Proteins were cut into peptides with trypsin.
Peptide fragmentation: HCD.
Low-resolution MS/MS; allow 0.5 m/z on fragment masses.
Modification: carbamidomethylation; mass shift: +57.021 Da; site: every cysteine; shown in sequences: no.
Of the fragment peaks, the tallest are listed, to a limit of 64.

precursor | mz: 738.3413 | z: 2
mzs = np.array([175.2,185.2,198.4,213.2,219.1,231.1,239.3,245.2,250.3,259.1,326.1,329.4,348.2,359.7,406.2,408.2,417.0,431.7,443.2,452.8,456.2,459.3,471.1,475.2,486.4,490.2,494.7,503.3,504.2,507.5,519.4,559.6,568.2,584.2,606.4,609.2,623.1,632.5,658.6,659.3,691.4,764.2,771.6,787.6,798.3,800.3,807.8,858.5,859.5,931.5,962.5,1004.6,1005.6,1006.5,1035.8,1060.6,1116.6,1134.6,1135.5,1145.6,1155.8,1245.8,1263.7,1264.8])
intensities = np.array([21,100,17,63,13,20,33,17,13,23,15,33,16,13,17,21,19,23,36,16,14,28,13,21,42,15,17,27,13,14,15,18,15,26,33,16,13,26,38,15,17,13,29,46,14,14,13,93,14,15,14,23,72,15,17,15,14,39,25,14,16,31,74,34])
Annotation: y1 +R at 175.2; y4 +HSS at 486.4; y6 +GD at 658.6; y7 +E at 787.6; y8 +A at 858.5; y9 +F at 1005.6; y9++ at 503.3; y10 +E at 1134.6; y10++ at 568.2; y11 +E at 1263.7; y11++ at 632.5; b2 +IV at 213.2; y10-H2O at 1116.6; a2 at 185.2; y8 13C at 859.5; y9 13C at 1006.5; y10 13C at 1135.5; y11 13C at 1264.8
Rank 1: IVEEFAEGDHSSR
Assignment confidence: secure
PTMs: none
Molecular formula: C62H94N18O24
Monoisotopic mass: 1474.6688 Da
Error: -0.5 ppm
Matched intensity: 47%
Backbone bonds with an ion: 8 of 12
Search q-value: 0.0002
Measured neutral mass: 1474.668 Da
Order not fixed by the main ion series: I1-V2, G8-D9, H10-S12